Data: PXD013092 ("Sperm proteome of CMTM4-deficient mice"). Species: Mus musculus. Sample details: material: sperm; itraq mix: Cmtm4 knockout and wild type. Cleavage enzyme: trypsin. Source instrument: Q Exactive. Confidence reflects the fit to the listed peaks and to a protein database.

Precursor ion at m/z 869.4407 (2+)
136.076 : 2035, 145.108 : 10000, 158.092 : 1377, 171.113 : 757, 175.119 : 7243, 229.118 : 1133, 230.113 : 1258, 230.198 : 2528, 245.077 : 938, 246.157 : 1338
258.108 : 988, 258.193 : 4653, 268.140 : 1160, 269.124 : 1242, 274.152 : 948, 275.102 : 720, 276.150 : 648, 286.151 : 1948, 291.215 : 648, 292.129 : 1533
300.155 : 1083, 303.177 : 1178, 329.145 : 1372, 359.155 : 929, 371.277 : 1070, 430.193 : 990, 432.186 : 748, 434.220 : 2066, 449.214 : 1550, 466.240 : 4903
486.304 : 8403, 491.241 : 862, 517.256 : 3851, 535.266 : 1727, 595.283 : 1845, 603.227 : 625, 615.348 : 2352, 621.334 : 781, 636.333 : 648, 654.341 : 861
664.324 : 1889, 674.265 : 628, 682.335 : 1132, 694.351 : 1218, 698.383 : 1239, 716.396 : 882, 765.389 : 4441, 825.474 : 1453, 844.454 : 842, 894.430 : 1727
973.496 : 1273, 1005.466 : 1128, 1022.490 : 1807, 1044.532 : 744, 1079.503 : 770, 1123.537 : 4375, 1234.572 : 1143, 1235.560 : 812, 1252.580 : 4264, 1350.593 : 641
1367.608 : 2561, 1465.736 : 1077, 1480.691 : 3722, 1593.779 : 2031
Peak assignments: {"136.076": "Y immonium", "145.108": "tag ion", "158.092": "y1-17", "171.113": "int(AV)", "175.119": "y1", "229.118": "int(LD)", "230.113": "int(TQ)", "230.198": "a1", "245.077": "int(DE)", "258.108": "int(QE)", "258.193": "b1", "286.151": "y2-17", "292.129": "int(YQ)", "300.155": "int(EAV)", "303.177": "y2", "329.145": "int(QEA)", "359.155": "int(ETQ)", "371.277": "b2", "430.193": "int(TQEA)", "449.214": "y3-17", "466.240": "y3", "486.304": "b3", "595.283": "y4", "615.348": "b4", "694.351": "y5", "698.383": "b5-18", "716.396": "b5", "765.389": "y6", "844.454": "b6", "894.430": "y7", "973.496": "b7", "1005.466": "y8-17", "1022.490": "y8", "1044.532": "b8", "1123.537": "y9", "1234.572": "y10-18", "1235.560": "y10-17", "1252.580": "y10", "1367.608": "y11", "1480.691": "y12"}
Proposed peptide: (itraq4)-ILDETQEAVEYQR (firm, 99%)
Intensity explained: 77%
Bond coverage: 12 of 12
Protein match: Charged multivesicular body protein 6 (Chmp6, P0C0A3)
Position in protein: 126-138
Neutral mass: 1736.867 Da
Residues the ladder does not order: none